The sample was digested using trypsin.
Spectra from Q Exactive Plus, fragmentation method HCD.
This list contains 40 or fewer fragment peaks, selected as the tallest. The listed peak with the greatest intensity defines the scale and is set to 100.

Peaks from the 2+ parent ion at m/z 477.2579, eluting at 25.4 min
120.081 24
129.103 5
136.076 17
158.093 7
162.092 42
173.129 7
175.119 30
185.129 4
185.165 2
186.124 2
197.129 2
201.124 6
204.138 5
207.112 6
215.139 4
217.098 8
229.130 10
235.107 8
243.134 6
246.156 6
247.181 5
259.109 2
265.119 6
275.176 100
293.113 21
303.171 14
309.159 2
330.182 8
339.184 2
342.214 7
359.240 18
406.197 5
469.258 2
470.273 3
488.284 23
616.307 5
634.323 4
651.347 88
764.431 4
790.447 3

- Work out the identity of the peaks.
  175.119	y1 +R
246.156	y2 +A
359.240	y3 +I
488.284	y4 +E
651.347	y5 +Y
764.431	y6 +I
303.171	b2 +[+42.0106]-FI
158.093	y1-NH3
229.130	y2-NH3
342.214	y3-NH3
470.273	y4-H2O
634.323	y5-NH3
162.092	a1
275.176	a2
185.129	int(IA)
215.139	int(EI-CO)
243.134	int(EI)
265.119	int(YE-CO)
293.113	int(YE)
406.197	int(IYE)
120.081	immonium F
136.076	immonium Y

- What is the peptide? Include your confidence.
    [+42.0106]-FIYEIAR, 0.85
  other, 0.15

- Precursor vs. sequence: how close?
  The mass error is -0.6 ppm, as the calculated m/z is 477.2582.